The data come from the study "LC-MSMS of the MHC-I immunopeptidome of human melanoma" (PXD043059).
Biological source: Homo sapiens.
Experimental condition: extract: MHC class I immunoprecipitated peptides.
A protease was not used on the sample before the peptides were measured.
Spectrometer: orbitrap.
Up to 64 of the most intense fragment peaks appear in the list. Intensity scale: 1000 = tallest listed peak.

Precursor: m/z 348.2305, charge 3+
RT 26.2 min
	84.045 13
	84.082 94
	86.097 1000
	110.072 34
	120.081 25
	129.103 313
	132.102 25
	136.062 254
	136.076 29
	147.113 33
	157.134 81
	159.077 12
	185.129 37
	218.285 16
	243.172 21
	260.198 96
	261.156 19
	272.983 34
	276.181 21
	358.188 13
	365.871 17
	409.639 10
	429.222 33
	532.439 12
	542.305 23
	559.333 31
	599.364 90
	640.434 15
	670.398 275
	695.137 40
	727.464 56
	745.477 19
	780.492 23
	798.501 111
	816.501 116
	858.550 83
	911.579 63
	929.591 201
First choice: IASNRIKKI (98%)
Calculated monoisotopic mass: 1041.6659 Da
Error: +3.6 ppm
Explained intensity: 52%
Explained peaks:
86.097	immonium L/I
929.591	y8
260.198	y2
84.082	immonium K-NH3
858.550	y7
157.134	a2
911.579	b8
185.129	b2
429.222	int ASNR
132.102	y1
542.305	b5
243.172	y2-NH3
159.077	int AS